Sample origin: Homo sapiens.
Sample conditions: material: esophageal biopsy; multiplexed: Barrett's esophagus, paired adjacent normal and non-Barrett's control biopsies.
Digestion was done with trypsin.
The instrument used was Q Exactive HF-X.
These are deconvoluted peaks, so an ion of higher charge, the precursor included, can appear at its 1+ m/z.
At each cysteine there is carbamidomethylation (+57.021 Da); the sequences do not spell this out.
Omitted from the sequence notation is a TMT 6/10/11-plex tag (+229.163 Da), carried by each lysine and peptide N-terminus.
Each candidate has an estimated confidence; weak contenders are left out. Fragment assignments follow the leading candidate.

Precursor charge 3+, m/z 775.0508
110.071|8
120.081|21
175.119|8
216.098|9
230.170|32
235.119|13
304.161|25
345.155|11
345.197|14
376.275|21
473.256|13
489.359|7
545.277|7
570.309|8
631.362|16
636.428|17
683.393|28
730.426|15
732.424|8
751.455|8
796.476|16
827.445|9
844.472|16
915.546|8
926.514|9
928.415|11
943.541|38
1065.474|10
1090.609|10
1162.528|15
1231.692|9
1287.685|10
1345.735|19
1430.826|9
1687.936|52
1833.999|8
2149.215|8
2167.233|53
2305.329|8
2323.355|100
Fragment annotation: 230.170: cleaved tag; 683.393: b5; 304.161: y2; 120.081: Imm-F; 796.476: b6; 1162.528: y9; 345.197: b1; 473.256: b3; 928.415: y7; 1065.474: y8; 570.309: b4; 175.119: y1; 110.071: Imm-H
Best match: N(deam)GAPIIMSFPHFYQADER, 0.99
Elemental formula: C103[13C]4H156N25[15N]O30S
Intensity explained: 30%
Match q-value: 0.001
Species: Homo sapiens
Measured neutral mass: 2322.131 Da
Residues whose order the peaks leave open: G2-A3, M7-F9, F12-D16